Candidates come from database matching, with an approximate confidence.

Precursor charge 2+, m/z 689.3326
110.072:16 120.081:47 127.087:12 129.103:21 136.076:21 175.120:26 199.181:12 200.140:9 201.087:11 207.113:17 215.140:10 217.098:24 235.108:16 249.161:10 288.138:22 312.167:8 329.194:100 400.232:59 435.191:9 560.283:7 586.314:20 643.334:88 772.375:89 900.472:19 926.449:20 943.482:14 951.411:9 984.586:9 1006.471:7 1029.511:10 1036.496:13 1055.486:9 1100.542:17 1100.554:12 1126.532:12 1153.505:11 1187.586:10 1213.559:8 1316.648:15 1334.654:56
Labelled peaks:
120.081	imm(F)
175.120	y1+
201.087	internal AE
207.113	a2+
217.098	b2-H2O+
235.108	b2+
288.138	b3-H2O+
312.167	y3-NH3+
329.194	y3+
400.232	y4+
435.191	b4+
586.314	y5+
643.334	y6+
772.375	y7+
926.449	y8-NH3+
943.482	y8+
1055.486	y9-NH3+
1126.532	y10-NH3+
1213.559	y11-NH3+
Potential peptides:
#1 FSAEK(carb)EGWAPGR (fairly confident, 90%)
PTMs: carbamylation on K5; Elemental formula: C61H88N18O19; Precursor mass error: +2.4 ppm; Intensity explained: 66%; Cleavages seen: 8 of 11; Protein match: tRNA uridine 5-carboxymethylaminomethyl modification enzyme MnmG (mnmG, A0A7H8UBF1); Residues: 394-405; Protein's organism: Enterobacter cloacae; Observed mass: 1376.651 Da

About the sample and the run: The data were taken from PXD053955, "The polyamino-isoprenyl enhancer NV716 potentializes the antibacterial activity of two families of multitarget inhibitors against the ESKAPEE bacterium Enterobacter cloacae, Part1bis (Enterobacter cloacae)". organism=Enterobacter cloacae. Experimental condition: strain: ATCC 23355; material: cell lysate; extract: streptavidin enrichment of click-labelled proteins. Peptides were generated by digestion with trypsin. Run on Q Exactive Plus. The software merged each recognised isotope cluster into one peak at charge 1.